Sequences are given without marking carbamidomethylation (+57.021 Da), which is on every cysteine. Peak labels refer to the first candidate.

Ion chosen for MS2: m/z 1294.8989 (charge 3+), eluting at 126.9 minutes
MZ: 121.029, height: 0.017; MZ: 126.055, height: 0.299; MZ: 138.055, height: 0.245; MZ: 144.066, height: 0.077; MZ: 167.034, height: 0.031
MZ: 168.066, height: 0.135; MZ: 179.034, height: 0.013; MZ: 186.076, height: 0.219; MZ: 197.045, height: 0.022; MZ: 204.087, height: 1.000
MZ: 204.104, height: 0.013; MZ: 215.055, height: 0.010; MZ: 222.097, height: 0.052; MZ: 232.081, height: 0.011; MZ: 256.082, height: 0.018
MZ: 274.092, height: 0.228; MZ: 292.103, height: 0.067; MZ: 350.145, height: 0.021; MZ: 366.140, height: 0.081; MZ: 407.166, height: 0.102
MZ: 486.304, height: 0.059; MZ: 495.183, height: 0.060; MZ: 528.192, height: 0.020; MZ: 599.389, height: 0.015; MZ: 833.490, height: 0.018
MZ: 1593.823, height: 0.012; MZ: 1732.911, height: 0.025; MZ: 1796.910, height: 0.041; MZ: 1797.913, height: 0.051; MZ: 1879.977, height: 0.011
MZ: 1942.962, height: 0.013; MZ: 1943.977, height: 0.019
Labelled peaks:
mz,ion
486.304,y4
599.389,y5 +L
833.490,y7 +SF
138.055,HexNAc fragment oxonium
144.066,HexNAc fragment oxonium
168.066,HexNAc-2H2O oxonium
186.076,HexNAc-H2O oxonium
204.087,HexNAc oxonium
274.092,NeuAc-H2O oxonium
292.103,NeuAc oxonium
366.140,HexHexNAc oxonium
528.192,Hex2HexNAc oxonium
1593.823,Y0
1796.910,Y1
1942.962,Y1+Fuc
1797.913,Y1 isotope
1943.977,Y1+Fuc isotope
Best candidate: M[Oxidation]IENGSLSFLPTLR with an N-glycan of about 2288 Da, composition not settled, taking the precursor as the M+1 isotope peak, probability 0.90
Observed mass: 3881.675 Da

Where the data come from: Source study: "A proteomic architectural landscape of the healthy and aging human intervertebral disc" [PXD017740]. Sample origin: Homo sapiens. The protein sample was treated with trypsin for digestion. Instrument used: Orbitrap Fusion Lumos. Fragmentation used: HCD.